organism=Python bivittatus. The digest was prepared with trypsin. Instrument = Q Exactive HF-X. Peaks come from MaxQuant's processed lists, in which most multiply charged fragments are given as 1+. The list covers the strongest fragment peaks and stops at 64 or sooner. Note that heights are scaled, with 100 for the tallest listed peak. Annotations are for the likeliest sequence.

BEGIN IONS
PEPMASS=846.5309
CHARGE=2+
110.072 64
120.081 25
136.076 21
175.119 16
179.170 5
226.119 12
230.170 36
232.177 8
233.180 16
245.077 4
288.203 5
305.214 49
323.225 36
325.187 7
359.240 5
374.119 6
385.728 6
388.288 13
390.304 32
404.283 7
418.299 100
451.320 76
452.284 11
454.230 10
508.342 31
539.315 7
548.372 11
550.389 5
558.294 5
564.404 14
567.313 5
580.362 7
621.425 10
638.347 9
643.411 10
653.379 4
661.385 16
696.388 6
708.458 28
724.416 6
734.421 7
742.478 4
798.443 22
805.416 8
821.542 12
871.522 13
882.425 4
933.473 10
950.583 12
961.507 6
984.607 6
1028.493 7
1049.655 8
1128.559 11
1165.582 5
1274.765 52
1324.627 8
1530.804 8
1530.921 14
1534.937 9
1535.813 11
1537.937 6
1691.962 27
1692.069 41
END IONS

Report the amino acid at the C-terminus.
Lysine [K].

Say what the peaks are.
418.30: b1, 451.32: y1, 1274.77: y9, 305.21: tag ion, 390.30: a1, 508.34: y2, 708.46: y4, 871.52: b5, 950.58: y6, 821.54: y5, 621.43: y3, 643.41: b3, 454.23: int(PQVE), 1049.66: y7, 325.19: int(PQV), 984.61: b6, 567.31: int(PQVEI), 742.48: b4

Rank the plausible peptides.
* (+304.21)-LPQVEISIGK(+304.21): firm, 99%

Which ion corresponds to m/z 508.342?
Assignment for m/z 508.342: y2, i.e. the last 2 residues (GK), charge 1+.

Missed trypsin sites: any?
Count: 0.

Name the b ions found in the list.
b1, b3, b4, b5 and b6.